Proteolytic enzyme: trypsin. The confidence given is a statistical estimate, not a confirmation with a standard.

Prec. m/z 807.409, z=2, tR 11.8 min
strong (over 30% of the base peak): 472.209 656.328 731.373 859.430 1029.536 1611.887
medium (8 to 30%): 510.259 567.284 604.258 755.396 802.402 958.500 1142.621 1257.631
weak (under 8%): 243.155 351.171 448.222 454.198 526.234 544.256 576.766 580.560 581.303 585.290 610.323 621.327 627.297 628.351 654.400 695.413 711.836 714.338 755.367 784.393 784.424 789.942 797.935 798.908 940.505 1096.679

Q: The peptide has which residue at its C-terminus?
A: Arginine, R.

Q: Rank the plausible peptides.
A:
  DGALDLAVGAPSVGSER 0.99

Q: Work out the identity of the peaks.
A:
731.373,y7
802.402,y8
859.430,y9
958.500,y10
1029.536,y11
1142.621,y12
472.209,b5
585.290,b6
656.328,b7
755.396,b8
714.338,y7-NH3
784.393,y8-H2O
454.198,b5-H2O
567.284,b6-H2O
798.908,p-NH3++